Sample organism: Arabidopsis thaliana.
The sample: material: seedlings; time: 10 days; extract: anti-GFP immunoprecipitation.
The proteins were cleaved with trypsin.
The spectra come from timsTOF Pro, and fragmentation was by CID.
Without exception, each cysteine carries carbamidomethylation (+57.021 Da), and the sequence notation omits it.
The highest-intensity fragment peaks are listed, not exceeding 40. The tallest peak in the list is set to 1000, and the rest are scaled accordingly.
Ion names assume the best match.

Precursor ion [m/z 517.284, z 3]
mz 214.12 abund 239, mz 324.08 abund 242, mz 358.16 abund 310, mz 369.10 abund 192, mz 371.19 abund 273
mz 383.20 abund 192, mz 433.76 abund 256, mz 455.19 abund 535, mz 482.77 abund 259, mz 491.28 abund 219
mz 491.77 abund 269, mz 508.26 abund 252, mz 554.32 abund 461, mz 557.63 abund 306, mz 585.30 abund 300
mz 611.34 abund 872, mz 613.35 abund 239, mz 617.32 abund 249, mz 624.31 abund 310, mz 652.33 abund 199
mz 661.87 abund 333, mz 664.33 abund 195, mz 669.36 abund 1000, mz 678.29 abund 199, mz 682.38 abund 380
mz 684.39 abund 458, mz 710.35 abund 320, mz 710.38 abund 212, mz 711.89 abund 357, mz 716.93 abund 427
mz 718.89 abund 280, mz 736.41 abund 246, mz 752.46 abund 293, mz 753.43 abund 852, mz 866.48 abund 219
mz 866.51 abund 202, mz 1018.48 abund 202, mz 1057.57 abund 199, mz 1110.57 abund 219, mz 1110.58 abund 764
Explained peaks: 554.32 = y4 | 611.34 = y5 +G | 682.38 = y6 +A | 753.43 = y7 +A | 866.48 = y8 +L | 433.76 = y8^2 | 1110.57 = y10 +ED | 669.36 = y12^2 +NL | 718.89 = y13^2 +V | 710.38 = y13-NH3^2 | 358.16 = int(LED)
First choice: IVNLEDLAAGHNKR (confidence 99%)
Elemental formula: C66H112N22O21 | Monoisotopic mass: 1548.8372 Da | Explained intensity: 37% | Bond coverage: 8 of 13 | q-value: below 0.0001 | Precursor neutral mass: 1548.830 Da | Residues the ladder does not order: N3-L4, E5-D6, H11-R14